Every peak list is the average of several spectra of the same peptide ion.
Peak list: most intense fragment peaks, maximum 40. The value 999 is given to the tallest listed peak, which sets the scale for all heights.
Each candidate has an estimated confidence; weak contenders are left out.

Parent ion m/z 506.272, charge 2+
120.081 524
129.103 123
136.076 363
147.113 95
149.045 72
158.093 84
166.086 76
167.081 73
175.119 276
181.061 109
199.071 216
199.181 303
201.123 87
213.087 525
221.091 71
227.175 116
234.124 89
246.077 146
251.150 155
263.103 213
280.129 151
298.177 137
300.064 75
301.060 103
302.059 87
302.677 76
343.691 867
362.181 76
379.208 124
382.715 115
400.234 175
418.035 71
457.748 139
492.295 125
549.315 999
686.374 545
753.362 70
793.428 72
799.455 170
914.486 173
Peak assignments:
m/z 175.119: y1
m/z 379.208: y3
m/z 492.295: y4
m/z 549.315: y5
m/z 686.374: y6
m/z 343.691: y6^2
m/z 799.455: y7
m/z 400.234: y7^2
m/z 914.486: y8
m/z 457.748: y8^2
m/z 213.087: b2
m/z 158.093: y1-17
m/z 362.181: y3-17
m/z 298.177: a3
m/z 251.150: internal-LH
m/z 120.081: F immonium
Putative IDs:
1. PN(deam)LHGLFGR (near certain, 99%)
Modified residues: deamidation on N2 | Molecular formula: C46H70N14O12 | Explained intensity: 63% | Backbone bonds with an ion: 7 of 8

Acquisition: Sample origin: Escherichia coli. The data were collected using HCD fragmentation.